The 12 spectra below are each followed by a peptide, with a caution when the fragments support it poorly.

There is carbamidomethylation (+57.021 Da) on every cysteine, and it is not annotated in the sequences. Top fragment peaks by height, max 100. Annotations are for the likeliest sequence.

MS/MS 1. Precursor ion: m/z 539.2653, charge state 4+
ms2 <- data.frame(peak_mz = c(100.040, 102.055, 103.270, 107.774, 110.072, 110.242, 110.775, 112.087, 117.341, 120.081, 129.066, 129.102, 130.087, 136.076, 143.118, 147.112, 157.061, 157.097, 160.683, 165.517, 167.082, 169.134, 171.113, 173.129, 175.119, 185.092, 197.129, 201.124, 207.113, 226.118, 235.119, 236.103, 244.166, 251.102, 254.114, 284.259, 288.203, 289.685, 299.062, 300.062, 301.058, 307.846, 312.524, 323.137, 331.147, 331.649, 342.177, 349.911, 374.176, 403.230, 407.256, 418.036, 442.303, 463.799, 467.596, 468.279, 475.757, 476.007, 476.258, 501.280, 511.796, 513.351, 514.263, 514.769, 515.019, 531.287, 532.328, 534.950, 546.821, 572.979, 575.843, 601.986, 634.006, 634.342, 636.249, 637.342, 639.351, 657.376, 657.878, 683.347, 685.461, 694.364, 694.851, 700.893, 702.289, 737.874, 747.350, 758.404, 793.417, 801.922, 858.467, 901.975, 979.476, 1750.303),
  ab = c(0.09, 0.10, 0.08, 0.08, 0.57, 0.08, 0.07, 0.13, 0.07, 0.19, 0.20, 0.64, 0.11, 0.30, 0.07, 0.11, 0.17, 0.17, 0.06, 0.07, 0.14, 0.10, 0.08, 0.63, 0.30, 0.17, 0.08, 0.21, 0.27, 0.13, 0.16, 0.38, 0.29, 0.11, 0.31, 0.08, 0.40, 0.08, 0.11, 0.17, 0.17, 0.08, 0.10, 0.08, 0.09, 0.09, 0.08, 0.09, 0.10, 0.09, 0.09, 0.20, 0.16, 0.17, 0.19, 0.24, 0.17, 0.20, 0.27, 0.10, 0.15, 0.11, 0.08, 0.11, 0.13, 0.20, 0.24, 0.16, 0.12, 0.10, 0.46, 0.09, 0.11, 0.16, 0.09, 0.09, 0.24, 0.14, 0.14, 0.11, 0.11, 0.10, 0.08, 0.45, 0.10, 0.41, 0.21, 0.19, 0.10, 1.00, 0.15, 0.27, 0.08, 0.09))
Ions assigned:
| m/z | ion |
|---|---|
| 147.112 | y1+ |
| 513.351 | y4+ |
| 407.256 | y7++ |
| 463.799 | y8++ |
| 532.328 | y9++ |
| 575.843 | y10++ |
| 657.376 | y11++ |
| 700.893 | y12++ |
| 467.596 | y12+++ |
| 758.404 | y13++ |
| 801.922 | y14++ |
| 534.950 | y14+++ |
| 858.467 | y15++ |
| 901.975 | y16++ |
| 634.006 | y17+++ |
| 475.757 | y17++++ |
| 129.102 | y1-H2O+ |
| 130.087 | y1-NH3+ |
| 157.061 | b2-H3PO4+ |
| 254.114 | b3-H3PO4+ |
| 514.769 | precursor-H3PO4++++ |
| 110.072 | imm(H) |
| 112.087 | imm(R-NH3) |
| 136.076 | imm(Y) |
| 476.007 | y17++++ iso1 |
| 476.258 | y17++++ iso2 |
| 515.019 | precursor-H3PO4++++ iso1 |
| 634.342 | y17+++ iso1 |
| 657.878 | y11++ iso1 |
Peptide: SS[Phospho]PSLSDSYSHLSGRPIRK
Confidence: 0.85
Alternative assignments: S[Phospho]SPSLSDSYSHLSGRPIRK - 0.15
The doubt is over which residue is modified.
Explained intensity: 43%
Taxon: Homo sapiens
Measured neutral mass: 2153.032 Da

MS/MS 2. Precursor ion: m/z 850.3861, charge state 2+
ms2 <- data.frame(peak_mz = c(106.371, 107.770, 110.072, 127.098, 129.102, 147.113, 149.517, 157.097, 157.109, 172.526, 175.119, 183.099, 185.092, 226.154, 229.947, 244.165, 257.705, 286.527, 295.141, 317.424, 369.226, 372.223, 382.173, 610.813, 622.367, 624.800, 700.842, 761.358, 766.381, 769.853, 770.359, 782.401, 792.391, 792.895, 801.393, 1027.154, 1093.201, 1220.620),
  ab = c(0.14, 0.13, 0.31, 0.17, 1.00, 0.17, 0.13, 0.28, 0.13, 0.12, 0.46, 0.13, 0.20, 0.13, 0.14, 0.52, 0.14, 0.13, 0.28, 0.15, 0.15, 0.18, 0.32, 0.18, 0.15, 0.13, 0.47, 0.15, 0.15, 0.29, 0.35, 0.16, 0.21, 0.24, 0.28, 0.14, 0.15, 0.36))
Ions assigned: no assignments
Peptide: no peptide assigned
Measured neutral mass: 1698.758 Da

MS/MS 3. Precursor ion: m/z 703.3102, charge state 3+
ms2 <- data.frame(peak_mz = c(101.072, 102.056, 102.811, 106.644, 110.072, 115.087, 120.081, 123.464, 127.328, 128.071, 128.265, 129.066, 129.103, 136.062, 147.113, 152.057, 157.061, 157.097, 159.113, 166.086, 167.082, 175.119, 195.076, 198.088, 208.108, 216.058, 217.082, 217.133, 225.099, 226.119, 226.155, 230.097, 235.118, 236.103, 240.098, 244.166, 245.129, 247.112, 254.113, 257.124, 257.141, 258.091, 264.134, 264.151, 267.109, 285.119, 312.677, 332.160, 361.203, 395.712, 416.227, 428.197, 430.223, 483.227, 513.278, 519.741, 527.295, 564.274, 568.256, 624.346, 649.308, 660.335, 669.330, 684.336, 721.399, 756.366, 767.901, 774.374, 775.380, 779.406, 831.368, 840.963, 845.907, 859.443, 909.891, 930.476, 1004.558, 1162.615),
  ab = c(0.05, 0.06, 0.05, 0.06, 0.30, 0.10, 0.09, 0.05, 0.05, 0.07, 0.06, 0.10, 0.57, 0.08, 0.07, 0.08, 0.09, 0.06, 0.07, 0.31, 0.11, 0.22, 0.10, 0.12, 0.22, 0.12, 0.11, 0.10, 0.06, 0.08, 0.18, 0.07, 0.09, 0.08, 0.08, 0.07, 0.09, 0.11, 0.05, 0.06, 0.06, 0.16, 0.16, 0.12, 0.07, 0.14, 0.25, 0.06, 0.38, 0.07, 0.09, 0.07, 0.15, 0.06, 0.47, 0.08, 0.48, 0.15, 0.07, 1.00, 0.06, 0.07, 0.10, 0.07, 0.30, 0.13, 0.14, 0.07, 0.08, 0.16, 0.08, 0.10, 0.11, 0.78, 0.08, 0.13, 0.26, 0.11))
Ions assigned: no assignments
Peptide: none found
Measured neutral mass: 2106.909 Da

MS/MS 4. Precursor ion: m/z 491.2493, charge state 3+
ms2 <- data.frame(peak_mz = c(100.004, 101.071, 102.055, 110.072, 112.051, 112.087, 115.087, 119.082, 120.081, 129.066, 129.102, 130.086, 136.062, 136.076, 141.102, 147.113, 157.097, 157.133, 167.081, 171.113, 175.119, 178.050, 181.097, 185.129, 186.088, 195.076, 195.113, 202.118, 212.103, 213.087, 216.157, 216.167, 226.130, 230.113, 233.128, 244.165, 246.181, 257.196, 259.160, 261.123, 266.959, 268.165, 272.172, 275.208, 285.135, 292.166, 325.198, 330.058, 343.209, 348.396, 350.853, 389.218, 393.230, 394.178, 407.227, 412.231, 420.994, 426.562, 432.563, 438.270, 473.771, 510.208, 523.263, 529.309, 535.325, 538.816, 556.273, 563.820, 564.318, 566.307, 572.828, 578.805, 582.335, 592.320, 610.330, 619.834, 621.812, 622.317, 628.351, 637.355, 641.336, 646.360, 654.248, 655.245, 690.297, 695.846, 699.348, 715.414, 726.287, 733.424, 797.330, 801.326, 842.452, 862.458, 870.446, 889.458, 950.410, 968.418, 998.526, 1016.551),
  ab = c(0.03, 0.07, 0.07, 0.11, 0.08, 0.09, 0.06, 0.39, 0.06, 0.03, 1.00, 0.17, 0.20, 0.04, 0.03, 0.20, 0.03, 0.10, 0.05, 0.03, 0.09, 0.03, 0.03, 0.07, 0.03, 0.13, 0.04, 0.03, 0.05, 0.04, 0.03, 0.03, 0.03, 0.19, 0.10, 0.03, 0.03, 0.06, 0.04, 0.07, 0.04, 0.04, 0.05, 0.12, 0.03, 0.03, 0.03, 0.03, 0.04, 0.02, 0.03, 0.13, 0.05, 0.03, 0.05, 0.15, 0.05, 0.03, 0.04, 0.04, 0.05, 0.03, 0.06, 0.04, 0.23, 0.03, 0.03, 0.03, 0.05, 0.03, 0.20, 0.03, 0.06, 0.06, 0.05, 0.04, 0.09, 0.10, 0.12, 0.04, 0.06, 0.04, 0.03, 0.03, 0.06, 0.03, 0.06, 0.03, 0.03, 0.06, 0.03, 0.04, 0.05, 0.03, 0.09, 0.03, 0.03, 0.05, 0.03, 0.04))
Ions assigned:
| m/z | ion |
|---|---|
| 147.113 | y1+ |
| 275.208 | y2+ |
| 438.270 | y3+ |
| 535.325 | y4+ |
| 268.165 | y4++ |
| 733.424 | y6+ |
| 621.812 | y10++ |
| 230.113 | b2+ |
| 129.102 | y1-H2O+ |
| 130.086 | y1-NH3+ |
| 257.196 | y2-H2O+ |
| 715.414 | y6-H2O+ |
| 529.309 | y9-H3PO4++ |
| 572.828 | y10-H3PO4++ |
| 212.103 | b2-H2O+ |
| 213.087 | b2-NH3+ |
| 641.336 | b6-H3PO4+ |
| 202.118 | a2+ |
| 325.198 | internal SVR-H2O |
| 343.209 | internal SVR |
| 389.218 | internal PYK |
| 510.208 | internal SVRS[Phospho] |
| 101.071 | imm(Q) |
| 112.087 | imm(R-NH3) |
| 136.076 | imm(Y) |
| 622.317 | y10++ iso1 |
Peptide: TQSVRS[Phospho]PTPYKK
Confidence: 0.95
Alternative assignments: none found
Explained intensity: 44%
Taxon: Homo sapiens
Measured neutral mass: 1470.726 Da

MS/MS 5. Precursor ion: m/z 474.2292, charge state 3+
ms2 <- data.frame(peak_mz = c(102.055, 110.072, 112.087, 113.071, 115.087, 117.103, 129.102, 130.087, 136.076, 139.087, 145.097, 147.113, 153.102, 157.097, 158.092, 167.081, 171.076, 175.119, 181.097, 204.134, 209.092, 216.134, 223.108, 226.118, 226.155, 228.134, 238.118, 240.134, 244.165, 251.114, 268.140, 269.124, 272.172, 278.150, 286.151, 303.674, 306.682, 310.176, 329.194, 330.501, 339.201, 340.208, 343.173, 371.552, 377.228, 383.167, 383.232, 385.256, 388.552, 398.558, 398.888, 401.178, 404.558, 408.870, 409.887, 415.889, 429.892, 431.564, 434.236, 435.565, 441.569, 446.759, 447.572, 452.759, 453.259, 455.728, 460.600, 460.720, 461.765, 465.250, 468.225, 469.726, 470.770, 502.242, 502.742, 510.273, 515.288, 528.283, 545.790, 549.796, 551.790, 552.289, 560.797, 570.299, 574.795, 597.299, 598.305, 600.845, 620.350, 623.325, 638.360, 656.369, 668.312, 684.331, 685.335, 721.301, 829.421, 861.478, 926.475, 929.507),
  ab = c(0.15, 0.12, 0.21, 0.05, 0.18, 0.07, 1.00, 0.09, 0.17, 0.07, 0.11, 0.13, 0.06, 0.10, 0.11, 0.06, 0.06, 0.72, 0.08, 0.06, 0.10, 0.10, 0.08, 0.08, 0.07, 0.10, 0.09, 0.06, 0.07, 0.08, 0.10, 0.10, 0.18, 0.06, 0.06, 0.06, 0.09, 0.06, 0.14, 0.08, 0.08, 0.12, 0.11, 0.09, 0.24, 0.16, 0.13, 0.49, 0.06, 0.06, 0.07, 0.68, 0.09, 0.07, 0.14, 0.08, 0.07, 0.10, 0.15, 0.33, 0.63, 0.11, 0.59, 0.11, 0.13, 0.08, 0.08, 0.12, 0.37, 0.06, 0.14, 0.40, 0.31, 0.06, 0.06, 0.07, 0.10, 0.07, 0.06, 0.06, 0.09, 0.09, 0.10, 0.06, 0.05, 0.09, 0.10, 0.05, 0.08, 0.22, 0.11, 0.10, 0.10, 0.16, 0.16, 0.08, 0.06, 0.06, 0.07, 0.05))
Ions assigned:
| m/z | ion |
|---|---|
| 175.119 | y1+ |
| 385.256 | y3+ |
| 286.151 | b2+ |
| 401.178 | b3+ |
| 685.335 | b5+ |
| 343.173 | b5++ |
| 158.092 | y1-NH3+ |
| 638.360 | y6-H3PO4+ |
| 461.765 | y8-H3PO4++ |
| 502.242 | y8-NH3++ |
| 268.140 | b2-H2O+ |
| 269.124 | b2-NH3+ |
| 383.167 | b3-H2O+ |
| 668.312 | b5-NH3+ |
| 469.726 | b8-H3PO4++ |
| 574.795 | b10-H3PO4++ |
| 102.055 | a1+ |
| 441.569 | precursor-H3PO4+++ |
| 468.225 | precursor-H2O+++ |
| 112.087 | imm(R-NH3) |
| 502.742 | y8-NH3++ iso1 |
Peptide: ERDQRPSS[Phospho]PIR
Confidence: 0.95
Alternative assignments: none found
Explained intensity: 35%
Taxon: Homo sapiens
Measured neutral mass: 1419.666 Da

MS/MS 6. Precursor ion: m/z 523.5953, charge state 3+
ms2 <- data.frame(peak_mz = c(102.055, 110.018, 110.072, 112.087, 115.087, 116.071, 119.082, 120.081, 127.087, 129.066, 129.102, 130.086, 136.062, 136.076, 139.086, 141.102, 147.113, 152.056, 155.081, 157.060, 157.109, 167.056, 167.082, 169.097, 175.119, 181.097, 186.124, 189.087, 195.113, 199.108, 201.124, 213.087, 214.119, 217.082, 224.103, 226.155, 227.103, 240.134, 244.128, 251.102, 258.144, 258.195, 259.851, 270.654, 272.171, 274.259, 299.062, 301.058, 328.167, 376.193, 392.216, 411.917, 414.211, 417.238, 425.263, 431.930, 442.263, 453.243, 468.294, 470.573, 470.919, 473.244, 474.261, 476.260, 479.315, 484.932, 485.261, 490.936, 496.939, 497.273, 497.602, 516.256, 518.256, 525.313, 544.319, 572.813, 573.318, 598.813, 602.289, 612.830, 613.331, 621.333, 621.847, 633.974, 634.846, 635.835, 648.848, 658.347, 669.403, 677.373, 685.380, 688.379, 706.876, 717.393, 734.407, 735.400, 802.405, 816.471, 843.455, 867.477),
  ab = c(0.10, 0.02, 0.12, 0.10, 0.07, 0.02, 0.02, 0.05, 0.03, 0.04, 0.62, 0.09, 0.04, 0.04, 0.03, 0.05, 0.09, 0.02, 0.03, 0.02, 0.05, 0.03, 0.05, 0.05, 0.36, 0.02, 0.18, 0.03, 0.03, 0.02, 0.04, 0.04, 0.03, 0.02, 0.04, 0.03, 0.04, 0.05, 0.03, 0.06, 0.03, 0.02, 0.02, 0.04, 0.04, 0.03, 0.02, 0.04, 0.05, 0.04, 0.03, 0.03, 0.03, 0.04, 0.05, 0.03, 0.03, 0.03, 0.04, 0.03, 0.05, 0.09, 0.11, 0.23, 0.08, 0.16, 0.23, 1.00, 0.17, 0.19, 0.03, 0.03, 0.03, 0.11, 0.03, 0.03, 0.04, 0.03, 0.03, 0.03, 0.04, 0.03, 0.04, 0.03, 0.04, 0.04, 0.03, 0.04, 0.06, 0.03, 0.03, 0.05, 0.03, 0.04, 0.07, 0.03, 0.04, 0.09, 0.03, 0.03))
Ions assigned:
| m/z | ion |
|---|---|
| 175.119 | y1+ |
| 186.124 | y3++ |
| 468.294 | y4+ |
| 525.313 | y5+ |
| 688.379 | y6+ |
| 816.471 | y7+ |
| 572.813 | y10++ |
| 157.109 | y1-H2O+ |
| 270.654 | b5-H3PO4++ |
| 328.167 | b6-H3PO4++ |
| 392.216 | b7-H3PO4++ |
| 648.848 | b12-H3PO4++ |
| 490.936 | precursor-H3PO4+++ |
| 112.087 | imm(R-NH3) |
| 136.076 | imm(Y) |
| 573.318 | y10++ iso1 |
Peptide: RTS[Phospho]GRDKYGPPVR
Confidence: 0.60
Alternative assignments: RT[Phospho]SGRDKYGPPVR - 0.35
The doubt is over which residue is modified.
Taxon: Homo sapiens
Measured neutral mass: 1567.764 Da

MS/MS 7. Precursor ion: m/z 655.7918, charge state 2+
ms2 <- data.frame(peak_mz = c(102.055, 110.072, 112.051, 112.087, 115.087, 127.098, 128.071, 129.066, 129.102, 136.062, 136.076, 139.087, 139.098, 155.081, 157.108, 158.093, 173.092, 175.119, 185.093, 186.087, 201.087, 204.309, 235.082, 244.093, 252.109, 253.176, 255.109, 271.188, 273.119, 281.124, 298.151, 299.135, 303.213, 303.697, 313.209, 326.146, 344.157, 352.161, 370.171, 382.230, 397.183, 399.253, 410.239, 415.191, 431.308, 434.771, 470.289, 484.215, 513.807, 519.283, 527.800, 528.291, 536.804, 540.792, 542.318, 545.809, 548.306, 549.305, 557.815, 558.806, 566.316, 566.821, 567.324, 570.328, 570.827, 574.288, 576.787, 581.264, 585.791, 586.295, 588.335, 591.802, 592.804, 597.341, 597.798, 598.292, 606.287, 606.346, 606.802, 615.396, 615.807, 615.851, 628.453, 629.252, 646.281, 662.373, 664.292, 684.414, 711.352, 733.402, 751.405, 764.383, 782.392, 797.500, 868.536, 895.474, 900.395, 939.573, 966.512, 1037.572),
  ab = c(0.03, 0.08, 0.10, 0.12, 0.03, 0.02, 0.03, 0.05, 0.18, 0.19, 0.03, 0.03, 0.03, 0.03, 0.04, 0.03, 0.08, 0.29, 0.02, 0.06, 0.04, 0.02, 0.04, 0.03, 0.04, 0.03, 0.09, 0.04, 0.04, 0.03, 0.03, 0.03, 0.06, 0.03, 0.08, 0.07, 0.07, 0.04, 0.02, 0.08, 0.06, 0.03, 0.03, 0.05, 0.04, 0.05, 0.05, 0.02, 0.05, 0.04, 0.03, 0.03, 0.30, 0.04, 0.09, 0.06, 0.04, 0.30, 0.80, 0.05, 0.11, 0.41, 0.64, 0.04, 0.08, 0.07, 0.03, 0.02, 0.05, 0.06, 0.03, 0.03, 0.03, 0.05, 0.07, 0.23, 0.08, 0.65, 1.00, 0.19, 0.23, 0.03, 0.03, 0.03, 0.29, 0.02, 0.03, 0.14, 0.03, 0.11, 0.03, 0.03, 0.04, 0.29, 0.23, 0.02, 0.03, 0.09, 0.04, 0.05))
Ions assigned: no assignments
Peptide: no reliable match
Measured neutral mass: 1309.569 Da

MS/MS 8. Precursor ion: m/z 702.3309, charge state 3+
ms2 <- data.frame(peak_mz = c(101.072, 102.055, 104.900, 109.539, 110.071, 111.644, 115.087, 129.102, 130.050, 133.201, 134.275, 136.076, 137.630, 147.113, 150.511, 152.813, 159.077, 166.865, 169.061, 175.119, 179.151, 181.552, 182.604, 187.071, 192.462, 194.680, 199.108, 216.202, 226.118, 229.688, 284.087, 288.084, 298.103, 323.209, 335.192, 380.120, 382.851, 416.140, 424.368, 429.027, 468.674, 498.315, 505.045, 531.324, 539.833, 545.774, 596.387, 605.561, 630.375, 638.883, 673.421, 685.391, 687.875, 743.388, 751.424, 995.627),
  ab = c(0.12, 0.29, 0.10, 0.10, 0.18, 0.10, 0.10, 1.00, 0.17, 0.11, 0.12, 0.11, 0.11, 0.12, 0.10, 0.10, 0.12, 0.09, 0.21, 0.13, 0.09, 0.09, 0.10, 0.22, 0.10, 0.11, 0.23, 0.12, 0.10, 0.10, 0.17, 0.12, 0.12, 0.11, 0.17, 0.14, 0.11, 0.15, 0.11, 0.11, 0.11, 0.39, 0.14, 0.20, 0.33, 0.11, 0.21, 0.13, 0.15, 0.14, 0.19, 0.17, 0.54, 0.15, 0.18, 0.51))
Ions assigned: no assignments
Peptide: not identified
Measured neutral mass: 2103.971 Da

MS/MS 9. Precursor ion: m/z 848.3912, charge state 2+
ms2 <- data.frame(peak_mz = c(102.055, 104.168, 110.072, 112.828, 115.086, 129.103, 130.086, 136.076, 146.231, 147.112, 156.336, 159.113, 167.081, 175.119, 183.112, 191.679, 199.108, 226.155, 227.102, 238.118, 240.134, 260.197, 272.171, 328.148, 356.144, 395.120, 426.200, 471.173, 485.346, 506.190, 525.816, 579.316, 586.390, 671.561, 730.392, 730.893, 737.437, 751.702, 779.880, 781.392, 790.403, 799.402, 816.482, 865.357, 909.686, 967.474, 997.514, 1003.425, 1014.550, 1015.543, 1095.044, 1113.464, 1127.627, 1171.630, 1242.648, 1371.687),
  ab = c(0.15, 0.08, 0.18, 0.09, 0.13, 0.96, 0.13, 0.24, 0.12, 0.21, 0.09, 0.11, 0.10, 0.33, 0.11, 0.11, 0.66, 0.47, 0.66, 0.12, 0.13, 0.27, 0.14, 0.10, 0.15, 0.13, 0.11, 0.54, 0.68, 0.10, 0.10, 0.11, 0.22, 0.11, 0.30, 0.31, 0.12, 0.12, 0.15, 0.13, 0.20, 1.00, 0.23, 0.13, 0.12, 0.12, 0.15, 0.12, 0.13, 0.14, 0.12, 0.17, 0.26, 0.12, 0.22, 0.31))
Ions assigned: no assignments
Peptide: no peptide assigned
Measured neutral mass: 1694.768 Da

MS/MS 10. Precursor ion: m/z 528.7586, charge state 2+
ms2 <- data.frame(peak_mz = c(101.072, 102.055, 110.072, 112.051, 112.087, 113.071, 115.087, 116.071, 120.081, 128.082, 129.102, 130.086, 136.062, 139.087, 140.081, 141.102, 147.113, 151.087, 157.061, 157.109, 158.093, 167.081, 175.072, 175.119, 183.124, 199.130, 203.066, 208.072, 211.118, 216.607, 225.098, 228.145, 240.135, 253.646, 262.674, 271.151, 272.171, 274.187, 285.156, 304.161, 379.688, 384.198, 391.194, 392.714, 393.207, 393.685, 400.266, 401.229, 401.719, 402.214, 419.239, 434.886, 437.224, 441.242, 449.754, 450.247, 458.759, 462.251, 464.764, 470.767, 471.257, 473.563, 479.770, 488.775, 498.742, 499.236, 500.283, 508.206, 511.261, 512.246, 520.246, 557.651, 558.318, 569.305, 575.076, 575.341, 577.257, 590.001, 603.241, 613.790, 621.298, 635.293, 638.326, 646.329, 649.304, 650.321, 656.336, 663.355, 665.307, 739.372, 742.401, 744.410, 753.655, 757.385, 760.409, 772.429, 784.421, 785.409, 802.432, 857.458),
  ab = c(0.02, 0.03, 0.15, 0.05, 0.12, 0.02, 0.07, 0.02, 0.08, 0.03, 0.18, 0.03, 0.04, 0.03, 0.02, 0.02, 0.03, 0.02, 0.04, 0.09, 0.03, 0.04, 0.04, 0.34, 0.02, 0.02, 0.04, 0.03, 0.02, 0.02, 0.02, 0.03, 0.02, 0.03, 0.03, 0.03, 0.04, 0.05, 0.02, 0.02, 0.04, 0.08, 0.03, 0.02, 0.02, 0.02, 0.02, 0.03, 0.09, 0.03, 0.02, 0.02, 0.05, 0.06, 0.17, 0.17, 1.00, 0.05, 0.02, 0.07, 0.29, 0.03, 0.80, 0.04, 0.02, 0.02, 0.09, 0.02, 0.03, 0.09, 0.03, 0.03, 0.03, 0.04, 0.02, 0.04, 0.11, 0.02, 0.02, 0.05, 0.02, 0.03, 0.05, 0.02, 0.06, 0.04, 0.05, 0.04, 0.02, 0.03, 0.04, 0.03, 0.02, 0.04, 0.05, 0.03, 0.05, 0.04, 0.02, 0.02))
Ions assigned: no assignments
Peptide: no peptide assigned
Measured neutral mass: 1055.503 Da

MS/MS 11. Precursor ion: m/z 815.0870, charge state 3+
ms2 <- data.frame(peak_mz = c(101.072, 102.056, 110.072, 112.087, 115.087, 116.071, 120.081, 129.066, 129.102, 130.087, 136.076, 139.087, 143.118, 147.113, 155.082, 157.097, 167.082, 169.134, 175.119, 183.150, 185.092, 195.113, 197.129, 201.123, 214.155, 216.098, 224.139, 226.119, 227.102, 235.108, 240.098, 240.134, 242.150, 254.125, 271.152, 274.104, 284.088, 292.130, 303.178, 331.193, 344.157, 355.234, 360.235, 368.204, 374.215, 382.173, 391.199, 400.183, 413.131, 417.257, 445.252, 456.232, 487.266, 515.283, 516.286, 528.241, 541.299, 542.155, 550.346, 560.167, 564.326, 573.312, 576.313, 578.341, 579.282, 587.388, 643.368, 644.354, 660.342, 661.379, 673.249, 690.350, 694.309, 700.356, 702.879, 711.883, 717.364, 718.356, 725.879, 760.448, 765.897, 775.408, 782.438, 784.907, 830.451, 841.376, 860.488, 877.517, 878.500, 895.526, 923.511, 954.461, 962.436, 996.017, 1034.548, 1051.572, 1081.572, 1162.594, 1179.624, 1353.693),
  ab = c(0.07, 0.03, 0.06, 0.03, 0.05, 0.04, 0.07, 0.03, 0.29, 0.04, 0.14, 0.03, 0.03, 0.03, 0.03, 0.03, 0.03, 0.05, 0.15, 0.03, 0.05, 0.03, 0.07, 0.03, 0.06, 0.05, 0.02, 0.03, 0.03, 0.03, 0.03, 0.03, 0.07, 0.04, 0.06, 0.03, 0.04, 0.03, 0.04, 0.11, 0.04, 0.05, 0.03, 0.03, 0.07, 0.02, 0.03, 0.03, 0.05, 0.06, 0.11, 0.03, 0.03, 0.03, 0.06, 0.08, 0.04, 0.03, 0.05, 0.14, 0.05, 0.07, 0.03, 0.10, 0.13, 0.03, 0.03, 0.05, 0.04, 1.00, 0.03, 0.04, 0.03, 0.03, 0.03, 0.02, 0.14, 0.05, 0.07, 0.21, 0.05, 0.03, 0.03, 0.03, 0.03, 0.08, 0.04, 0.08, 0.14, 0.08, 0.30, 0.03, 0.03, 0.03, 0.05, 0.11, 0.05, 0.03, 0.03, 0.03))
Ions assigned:
| m/z | ion |
|---|---|
| 175.119 | y1+ |
| 360.235 | y3+ |
| 417.257 | y4+ |
| 564.326 | y5+ |
| 661.379 | y6+ |
| 331.193 | y6++ |
| 760.448 | y7+ |
| 923.511 | y8+ |
| 1051.572 | y9+ |
| 1179.624 | y10+ |
| 1353.693 | y12+ |
| 725.879 | y13++ |
| 242.150 | b2+ |
| 355.234 | b3+ |
| 644.354 | y6-NH3+ |
| 1034.548 | y9-NH3+ |
| 1162.594 | y10-NH3+ |
| 717.364 | y13-NH3++ |
| 996.017 | y18-H3PO4++ |
| 224.139 | b2-H2O+ |
| 895.526 | b8-H3PO4+ |
| 711.883 | b13-H3PO4++ |
| 101.072 | a1+ |
| 214.155 | a2+ |
| 157.097 | internal PS-CO |
| 167.082 | internal PS-H2O |
| 169.134 | internal VP-CO |
| 185.092 | internal PS |
| 197.129 | internal VP |
| 216.098 | internal SQ |
| 292.130 | internal QY |
| 344.157 | internal SQQ |
| 391.199 | internal QYV |
| 400.183 | internal PSSQ |
| 487.266 | internal PFGGK |
| 528.241 | internal PSSQQ |
| 102.056 | imm(E) |
| 112.087 | imm(R-NH3) |
| 120.081 | imm(F) |
| 136.076 | imm(Y) |
Peptide: QLLKTES[Phospho]LPSSQQYVPFGGKR
Confidence: 0.55
Alternative assignments: QLLKT[Phospho]ESLPSSQQYVPFGGKR - 0.40
The doubt is over which residue is modified.
Taxon: Homo sapiens
Measured neutral mass: 2442.239 Da

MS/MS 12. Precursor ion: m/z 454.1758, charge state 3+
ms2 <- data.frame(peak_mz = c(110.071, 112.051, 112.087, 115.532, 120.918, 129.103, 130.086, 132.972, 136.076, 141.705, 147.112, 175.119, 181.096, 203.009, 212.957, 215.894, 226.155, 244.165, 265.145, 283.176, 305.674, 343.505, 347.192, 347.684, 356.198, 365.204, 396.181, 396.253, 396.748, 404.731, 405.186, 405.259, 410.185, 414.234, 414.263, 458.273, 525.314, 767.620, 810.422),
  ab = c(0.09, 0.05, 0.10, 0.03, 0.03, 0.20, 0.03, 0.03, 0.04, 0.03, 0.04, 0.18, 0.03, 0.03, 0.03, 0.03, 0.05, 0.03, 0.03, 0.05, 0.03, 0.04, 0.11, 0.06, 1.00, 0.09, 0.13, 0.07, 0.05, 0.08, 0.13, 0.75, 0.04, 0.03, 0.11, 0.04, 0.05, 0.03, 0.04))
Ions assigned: no assignments
Peptide: unassigned
Measured neutral mass: 1359.506 Da

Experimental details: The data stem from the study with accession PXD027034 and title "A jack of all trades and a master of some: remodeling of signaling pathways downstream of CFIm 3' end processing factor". Material from Homo sapiens was analysed. The experiment used Q Exactive HF as its mass spectrometer.